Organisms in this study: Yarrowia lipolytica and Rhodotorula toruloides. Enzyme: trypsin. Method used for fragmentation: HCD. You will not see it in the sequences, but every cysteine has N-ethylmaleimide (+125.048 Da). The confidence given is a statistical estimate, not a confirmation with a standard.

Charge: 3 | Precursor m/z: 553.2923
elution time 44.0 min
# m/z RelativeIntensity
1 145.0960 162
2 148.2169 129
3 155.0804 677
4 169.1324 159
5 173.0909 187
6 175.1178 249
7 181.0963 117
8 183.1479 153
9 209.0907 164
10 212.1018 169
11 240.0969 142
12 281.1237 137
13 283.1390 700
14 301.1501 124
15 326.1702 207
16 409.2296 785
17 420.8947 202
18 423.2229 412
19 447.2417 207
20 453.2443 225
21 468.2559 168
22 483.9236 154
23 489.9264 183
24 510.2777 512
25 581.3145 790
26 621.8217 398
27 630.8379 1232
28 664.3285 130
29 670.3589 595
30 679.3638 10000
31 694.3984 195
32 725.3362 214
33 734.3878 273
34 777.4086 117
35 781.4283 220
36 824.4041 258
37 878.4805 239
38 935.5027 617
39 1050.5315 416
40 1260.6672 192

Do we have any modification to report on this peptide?
Nope.

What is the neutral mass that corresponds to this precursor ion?
M = (m/z − 1.00728) × 3 = 1656.855 Da.

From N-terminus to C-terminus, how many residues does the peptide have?
A total of 16 residues.

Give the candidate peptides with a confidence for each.
1. ATQPPLDGPSLATPHR (high)

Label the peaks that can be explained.
mz,ion
145.0960,a2
155.0804,b2-H2O
173.0909,b2
175.1178,y1
283.1390,b3-H2O
301.1501,b3
326.1702,internal PLD
409.2296,y3
423.2229,internal PPLD
453.2443,y13^3
468.2559,y9^2
510.2777,y4
581.3145,y5
630.8379,y12^2
670.3589,y13-H2O^2
679.3638,y13^2
694.3984,y6
734.3878,y14-H2O^2
781.4283,y7
878.4805,y8
935.5027,y9
1050.5315,y10
1260.6672,y12